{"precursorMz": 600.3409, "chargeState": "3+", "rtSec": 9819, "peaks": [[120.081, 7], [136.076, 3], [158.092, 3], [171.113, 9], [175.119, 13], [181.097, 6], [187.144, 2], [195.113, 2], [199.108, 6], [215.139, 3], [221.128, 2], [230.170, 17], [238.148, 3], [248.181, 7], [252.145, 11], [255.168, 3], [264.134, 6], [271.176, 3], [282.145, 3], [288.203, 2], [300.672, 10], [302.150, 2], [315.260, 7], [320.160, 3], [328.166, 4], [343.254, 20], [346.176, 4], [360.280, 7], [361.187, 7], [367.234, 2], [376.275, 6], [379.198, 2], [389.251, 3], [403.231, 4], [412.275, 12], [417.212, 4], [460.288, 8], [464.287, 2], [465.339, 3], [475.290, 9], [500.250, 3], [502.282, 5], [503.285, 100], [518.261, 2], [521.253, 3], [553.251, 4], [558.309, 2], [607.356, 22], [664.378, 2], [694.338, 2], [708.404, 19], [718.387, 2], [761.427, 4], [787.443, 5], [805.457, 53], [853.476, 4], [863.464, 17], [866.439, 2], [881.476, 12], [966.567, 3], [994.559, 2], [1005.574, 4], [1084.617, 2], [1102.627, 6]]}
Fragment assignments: y1 +R at 175.119, y2 +L at 288.203, y3 +T at 389.251, y4 +A at 460.288, y5 +F at 607.356, y6 +T at 708.404, y7 +P at 805.457, y7++ at 403.231, y9 +SI at 1005.574, y10 +P at 1102.627, b1 +[+229.1629]-I at 343.254, b2 +C[+57.0215] at 503.285, b6 at 881.476, b7 +I at 994.559, y1-NH3 at 158.092, y2-NH3 at 271.176, y7-H2O at 787.443, y10-H2O at 1084.617, b6-H2O at 863.464, a1 at 315.260, a2 at 475.290, a6 at 853.476, a7 at 966.567, int. PT-CO at 171.113, int. PT-H2O at 181.097, int. TL-CO at 187.144, int. PP at 195.113, int. PT at 199.108, int. TL at 215.139, int. PPS-H2O at 264.134, int. PPS at 282.145, int. TFA-H2O at 302.150, int. TFA at 320.160, int. PTF-H2O at 328.166, int. PTF at 346.176, int. PPPS at 379.198, int. PTFA at 417.212, int. PTFAT at 518.261, Imm-F at 120.081, tag ion at 230.170
Top candidate: [+229.1629]-IC[+57.0215]PPPSIPTFATLR
Estimated probability: 99%
Molecular formula: C80[13C]4H136N19[15N]O21S | Theoretical neutral mass: 1798.0014 Da | Mass error: -0.3 ppm | Backbone bonds with an ion: 12 of 13 | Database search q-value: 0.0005 | Protein match: Beta-2-glycoprotein 1 (APOH, P02749) | Cleavage: one end was not made by the enzyme

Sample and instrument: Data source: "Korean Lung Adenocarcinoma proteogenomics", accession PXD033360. The biological material was derived from Homo sapiens. Sample details: material: lung tissue; clinical group: never-smoker lung adenocarcinoma without EGFR or ALK alteration; extract: tryptic peptides, high-pH reversed-phase fraction, global proteome; fraction: 21. Enzyme used for proteolysis: trypsin. Fragmentation: HCD; instrument: Q Exactive.